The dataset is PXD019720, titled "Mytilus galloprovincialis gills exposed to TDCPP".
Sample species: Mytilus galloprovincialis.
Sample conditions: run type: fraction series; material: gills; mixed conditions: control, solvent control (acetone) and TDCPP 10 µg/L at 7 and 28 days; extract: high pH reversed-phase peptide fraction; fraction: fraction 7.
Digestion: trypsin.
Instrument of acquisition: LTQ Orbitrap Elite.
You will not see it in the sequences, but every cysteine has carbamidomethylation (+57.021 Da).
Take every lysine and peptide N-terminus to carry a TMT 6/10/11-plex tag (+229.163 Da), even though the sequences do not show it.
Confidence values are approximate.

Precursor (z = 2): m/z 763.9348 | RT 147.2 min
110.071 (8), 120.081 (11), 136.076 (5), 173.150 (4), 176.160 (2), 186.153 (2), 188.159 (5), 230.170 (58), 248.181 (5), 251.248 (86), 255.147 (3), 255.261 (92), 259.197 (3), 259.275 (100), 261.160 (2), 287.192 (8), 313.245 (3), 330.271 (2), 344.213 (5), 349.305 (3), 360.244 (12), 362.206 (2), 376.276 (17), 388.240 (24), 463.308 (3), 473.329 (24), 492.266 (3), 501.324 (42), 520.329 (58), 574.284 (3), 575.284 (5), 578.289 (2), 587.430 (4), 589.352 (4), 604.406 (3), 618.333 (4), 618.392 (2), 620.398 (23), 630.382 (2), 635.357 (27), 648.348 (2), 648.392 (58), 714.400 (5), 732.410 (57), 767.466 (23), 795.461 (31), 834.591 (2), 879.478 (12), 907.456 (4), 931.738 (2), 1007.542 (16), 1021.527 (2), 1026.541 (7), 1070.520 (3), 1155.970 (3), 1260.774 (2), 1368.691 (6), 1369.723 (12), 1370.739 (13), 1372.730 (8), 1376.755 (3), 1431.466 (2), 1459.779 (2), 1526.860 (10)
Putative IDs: {"GTLFFPN[Deamidated]GSK": "99%"}
Calculated monoisotopic mass: 1525.8546 Da; Precursor error: +0.3 ppm; Matched intensity: 56%; Bonds covered: 9 of 9; From protein: MORN repeat-containing protein 5 (MGAL_10B077355, A0A8B6CAQ2); Precursor neutral mass: 1525.855 Da; Order taken from the database: none
Labelled peaks: 376.276 = y1+ | 463.308 = y2+ | 520.329 = y3+ | 635.357 = y4+ | 732.410 = y5+ | 879.478 = y6+ | 1026.541 = y7+ | 287.192 = b1+ | 388.240 = b2+ | 501.324 = b3+ | 648.392 = b4+ | 795.461 = b5+ | 1007.542 = b7+ | 618.333 = y4-NH3+ | 714.400 = y5-H2O+ | 630.382 = b4-H2O+ | 259.197 = a1+ | 360.244 = a2+ | 473.329 = a3+ | 620.398 = a4+ | 767.466 = a5+ | 1526.860 = precursor+ | 261.160 = internal LF | 362.206 = internal TLF | 120.081 = immonium F | 230.170 = tag ion